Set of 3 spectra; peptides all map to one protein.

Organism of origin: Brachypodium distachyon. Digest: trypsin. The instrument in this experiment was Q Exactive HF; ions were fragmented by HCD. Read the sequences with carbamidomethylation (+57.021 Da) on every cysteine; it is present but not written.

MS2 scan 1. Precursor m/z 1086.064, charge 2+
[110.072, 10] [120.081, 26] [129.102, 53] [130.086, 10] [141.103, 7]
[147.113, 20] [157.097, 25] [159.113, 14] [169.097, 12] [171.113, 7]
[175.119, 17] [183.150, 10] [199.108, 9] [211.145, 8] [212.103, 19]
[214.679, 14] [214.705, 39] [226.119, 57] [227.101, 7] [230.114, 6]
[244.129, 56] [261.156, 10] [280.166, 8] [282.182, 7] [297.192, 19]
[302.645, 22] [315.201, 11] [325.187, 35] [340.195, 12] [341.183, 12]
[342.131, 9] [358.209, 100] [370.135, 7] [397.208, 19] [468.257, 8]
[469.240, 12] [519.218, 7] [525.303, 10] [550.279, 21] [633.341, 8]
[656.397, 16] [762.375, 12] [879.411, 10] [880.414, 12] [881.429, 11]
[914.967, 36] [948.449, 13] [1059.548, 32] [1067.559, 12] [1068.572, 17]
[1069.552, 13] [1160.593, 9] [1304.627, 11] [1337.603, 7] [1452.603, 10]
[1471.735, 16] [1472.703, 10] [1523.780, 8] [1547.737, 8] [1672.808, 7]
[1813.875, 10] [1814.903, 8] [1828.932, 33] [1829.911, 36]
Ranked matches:
* GVSVPALDKDQLWEFQPNK (confidence 99%)
Peak identities: 358.209 [y3], 226.119 [b3-H2O], 244.129 [b3], 129.102 [a2], 914.967 [y15^2], 325.187 [b4-H2O], 1828.932 [y15], 120.081 [immonium F], 157.097 [b2], 147.113 [y1], 397.208 [int PALD], 212.103 [int PN], 948.449 [y7], 169.097 [int PA], 469.240 [y4-NH3], 340.195 [y3-H2O], 341.183 [y3-NH3], 762.375 [y6], 1304.627 [y10], 525.303 [int PALDK], 261.156 [y2], 130.086 [y1-NH3], 468.257 [y4-H2O], 633.341 [y5], 1547.737 [y12], 282.182 [int PAL], 141.103 [int PA-CO]

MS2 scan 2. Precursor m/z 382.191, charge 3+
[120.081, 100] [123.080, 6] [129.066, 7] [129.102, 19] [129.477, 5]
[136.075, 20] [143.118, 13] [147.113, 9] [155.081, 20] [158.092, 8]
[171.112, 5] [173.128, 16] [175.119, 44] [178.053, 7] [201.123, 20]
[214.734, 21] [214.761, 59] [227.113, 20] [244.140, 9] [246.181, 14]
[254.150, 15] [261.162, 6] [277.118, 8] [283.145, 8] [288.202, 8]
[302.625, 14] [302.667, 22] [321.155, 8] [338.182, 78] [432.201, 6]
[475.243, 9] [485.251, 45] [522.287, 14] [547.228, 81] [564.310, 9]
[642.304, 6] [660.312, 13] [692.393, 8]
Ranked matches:
* SRMGDLFYR (confidence 99%)
Peak identities: 120.081 [immonium F], 547.228 [b5], 338.182 [y2], 485.251 [y3], 175.119 [y1], 227.113 [b2-NH3], 136.075 [immonium Y], 660.312 [b6], 244.140 [b2], 158.092 [y1-NH3], 321.155 [y2-NH3], 642.304 [b6-H2O], 432.201 [b4]

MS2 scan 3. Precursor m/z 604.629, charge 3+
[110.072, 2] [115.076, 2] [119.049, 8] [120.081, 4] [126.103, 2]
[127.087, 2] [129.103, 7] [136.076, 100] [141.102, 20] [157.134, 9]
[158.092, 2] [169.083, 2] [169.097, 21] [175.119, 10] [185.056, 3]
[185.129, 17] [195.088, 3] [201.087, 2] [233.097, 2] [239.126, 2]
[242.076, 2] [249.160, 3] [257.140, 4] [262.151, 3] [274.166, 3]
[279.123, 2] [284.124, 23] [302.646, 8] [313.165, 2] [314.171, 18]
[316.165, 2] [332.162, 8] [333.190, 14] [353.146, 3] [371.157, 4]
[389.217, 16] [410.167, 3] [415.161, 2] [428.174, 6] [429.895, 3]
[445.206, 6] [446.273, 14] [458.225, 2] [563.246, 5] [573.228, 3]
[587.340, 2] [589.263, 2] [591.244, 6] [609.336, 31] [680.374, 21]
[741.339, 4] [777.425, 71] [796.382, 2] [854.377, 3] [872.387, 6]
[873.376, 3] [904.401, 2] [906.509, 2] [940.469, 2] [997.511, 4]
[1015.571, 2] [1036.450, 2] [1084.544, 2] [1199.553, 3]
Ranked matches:
* LAEMPADSGYPAYLASR (confidence 99%)
Peak identities: 136.076 [immonium Y], 777.425 [y7], 609.336 [y5], 284.124 [int PAD], 169.097 [int PA], 680.374 [y6], 141.102 [int PA-CO], 314.171 [b3], 185.129 [b2], 389.217 [y7^2], 333.190 [y3], 446.273 [y4], 175.119 [y1], 157.134 [a2], 332.162 [int YPA], 872.387 [b9], 591.244 [int PADSGY], 371.157 [int PADS], 741.339 [y14-NH3^2], 997.511 [y9], 262.151 [y2], 854.377 [b9-H2O], 201.087 [int AE], 316.165 [y3-NH3], 158.092 [y1-NH3], 1084.544 [y10]

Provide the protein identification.
V-type proton ATPase catalytic subunit A (LOC100842214, I1GVU2).

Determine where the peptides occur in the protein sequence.
GVSVPALDKDQLWEFQPNK (122-140), LAEMPADSGYPAYLASR (366-382), SRMGDLFYR (574-582).

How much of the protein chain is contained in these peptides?
7% coverage, from 45 of 621 residues.